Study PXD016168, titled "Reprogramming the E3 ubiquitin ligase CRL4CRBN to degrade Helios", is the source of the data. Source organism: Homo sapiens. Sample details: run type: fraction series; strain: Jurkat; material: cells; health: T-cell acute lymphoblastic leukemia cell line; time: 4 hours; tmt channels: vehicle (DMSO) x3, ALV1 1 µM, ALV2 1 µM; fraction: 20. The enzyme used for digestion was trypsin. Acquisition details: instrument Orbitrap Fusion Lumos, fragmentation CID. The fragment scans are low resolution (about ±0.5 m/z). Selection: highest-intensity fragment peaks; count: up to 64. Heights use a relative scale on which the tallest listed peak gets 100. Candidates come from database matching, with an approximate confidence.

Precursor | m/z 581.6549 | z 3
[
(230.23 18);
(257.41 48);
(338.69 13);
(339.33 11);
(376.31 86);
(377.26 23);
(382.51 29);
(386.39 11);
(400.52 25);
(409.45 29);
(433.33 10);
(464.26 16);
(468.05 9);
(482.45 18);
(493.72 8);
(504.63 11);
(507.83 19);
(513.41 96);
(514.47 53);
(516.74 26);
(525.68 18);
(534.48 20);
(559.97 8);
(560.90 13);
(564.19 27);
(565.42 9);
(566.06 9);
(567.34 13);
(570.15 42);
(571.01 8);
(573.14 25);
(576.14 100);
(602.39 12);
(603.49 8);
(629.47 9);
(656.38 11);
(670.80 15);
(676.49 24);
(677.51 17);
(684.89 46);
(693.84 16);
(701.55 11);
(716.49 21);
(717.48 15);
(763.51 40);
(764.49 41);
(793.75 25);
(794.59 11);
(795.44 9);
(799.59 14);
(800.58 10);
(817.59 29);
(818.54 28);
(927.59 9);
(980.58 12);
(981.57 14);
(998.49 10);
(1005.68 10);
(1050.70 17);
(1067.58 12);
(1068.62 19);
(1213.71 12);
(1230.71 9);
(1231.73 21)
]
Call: (tmt)-LSTANTYSYHK(tmt) (confident)
Modifications: a TMT 6/10/11-plex tag on the N-terminus and a TMT 6/10/11-plex tag on K11
Chemical formula: C73[13C]8H125N17[15N]2O23
Calculated monoisotopic mass: 1741.9405 Da
Share of listed intensity explained: 37%
Cleavages seen: 7 of 10
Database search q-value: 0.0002
Organism: Homo sapiens
Peak annotations:
- y1, 376.31
- y2, 513.41
- y2++, 257.41
- y3, 676.49
- y4, 763.51
- y4++, 382.51
- b4, 602.39
- b5, 716.49
- b6, 817.59
- b6++, 409.45
- b7, 980.58
- b8, 1067.58
- b8++, 534.48
- b9, 1230.71
- b6-H2O++, 400.52
- y1 M+1, 377.26